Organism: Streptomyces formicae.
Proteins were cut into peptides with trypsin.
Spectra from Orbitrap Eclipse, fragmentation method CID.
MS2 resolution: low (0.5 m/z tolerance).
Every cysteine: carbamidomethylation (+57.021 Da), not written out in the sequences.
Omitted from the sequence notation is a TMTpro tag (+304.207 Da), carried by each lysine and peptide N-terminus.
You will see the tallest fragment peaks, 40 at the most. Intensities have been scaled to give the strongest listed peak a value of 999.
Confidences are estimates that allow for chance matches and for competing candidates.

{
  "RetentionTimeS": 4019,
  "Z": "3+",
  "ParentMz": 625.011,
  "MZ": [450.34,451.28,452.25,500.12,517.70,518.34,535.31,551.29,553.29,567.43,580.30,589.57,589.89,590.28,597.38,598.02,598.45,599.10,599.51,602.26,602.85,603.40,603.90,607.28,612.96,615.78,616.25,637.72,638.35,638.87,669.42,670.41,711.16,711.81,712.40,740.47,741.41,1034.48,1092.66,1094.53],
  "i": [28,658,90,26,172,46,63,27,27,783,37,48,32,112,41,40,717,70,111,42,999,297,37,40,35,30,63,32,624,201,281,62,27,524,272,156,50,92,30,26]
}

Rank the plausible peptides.
TEPTDADVAAFK (0.99)

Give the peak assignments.
m/z 602.85: b9++
m/z 567.43: b8++
m/z 598.45: y2
m/z 451.28: y1
m/z 638.35: b10++
m/z 711.81: b11++
m/z 669.42: y3
m/z 517.70: b7++
m/z 740.47: y4
m/z 1034.48: b7
m/z 452.25: y1 isotope
m/z 535.31: b2
m/z 670.41: y3 isotope
m/z 741.41: y4 isotope